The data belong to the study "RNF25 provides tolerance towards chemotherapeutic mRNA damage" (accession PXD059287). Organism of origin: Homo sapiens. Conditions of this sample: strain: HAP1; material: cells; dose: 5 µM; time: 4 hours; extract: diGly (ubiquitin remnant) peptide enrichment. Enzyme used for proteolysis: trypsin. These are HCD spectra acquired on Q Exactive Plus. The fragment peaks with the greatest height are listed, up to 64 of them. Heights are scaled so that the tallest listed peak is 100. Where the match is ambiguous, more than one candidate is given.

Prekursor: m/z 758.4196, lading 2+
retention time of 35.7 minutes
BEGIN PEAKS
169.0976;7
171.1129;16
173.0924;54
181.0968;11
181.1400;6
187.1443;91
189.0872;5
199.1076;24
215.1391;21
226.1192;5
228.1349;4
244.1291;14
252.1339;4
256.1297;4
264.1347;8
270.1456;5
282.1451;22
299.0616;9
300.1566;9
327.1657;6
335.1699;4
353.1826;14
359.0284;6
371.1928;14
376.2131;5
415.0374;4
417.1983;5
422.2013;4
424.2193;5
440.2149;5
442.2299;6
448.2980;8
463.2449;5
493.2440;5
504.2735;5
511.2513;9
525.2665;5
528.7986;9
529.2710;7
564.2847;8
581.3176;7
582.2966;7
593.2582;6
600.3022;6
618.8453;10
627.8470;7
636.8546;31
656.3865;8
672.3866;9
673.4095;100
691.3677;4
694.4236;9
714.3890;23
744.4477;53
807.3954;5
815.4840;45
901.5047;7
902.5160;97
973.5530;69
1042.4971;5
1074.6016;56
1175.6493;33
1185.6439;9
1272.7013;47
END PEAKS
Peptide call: TAAPTTASAAPQGPLR(+6) [99%]
Theoretical neutral mass: 1514.8148 Da
Protein: E1A-binding protein p400 (EP400, Q96L91)
Location: 1488-1503
Species: Homo sapiens
Order not fixed by the main ion series: T1-A2, P11-Q12, G13-L15
Assignments:
BEGIN PEAKS
169.0976;7 [int(AP)]
171.1129;16 [int(PT-CO)]
173.0924;54 [b2]
181.0968;11 [int(PT-H2O)]
181.1400;6 [y1]
187.1443;91 [n/a]
189.0872;5 [n/a]
199.1076;24 [int(PT)]
215.1391;21 [n/a]
226.1192;5 [b3-H2O]
228.1349;4 [n/a]
244.1291;14 [b3]
252.1339;4 [int(APT-H2O)]
256.1297;4 [n/a]
264.1347;8 [n/a]
270.1456;5 [int(APT)]
282.1451;22 [int(PTT-H2O)]
299.0616;9 [n/a]
300.1566;9 [int(PTT)]
327.1657;6 [int(SAAP)]
335.1699;4 [n/a]
353.1826;14 [n/a]
359.0284;6 [n/a]
371.1928;14 [int(APTT)]
376.2131;5 [n/a]
415.0374;4 [n/a]
417.1983;5 [n/a]
422.2013;4 [n/a]
424.2193;5 [b5-H2O]
440.2149;5 [n/a]
442.2299;6 [b5]
448.2980;8 [y4]
463.2449;5 [n/a]
493.2440;5 [n/a]
504.2735;5 [n/a]
511.2513;9 [n/a]
525.2665;5 [b6-H2O]
528.7986;9 [y11-H2O(2+)]
529.2710;7 [n/a]
564.2847;8 [n/a]
581.3176;7 [n/a]
582.2966;7 [n/a]
593.2582;6 [n/a]
600.3022;6 [n/a]
618.8453;10 [n/a]
627.8470;7 [y13-H2O(2+)]
636.8546;31 [y13(2+)]
656.3865;8 [y6-NH3]
672.3866;9 [n/a]
673.4095;100 [y6]
691.3677;4 [n/a]
694.4236;9 [n/a]
714.3890;23 [n/a]
744.4477;53 [y7]
807.3954;5 [n/a]
815.4840;45 [y8]
901.5047;7 [n/a]
902.5160;97 [y9]
973.5530;69 [y10]
1042.4971;5 [n/a]
1074.6016;56 [y11]
1175.6493;33 [y12]
1185.6439;9 [n/a]
1272.7013;47 [y13]
END PEAKS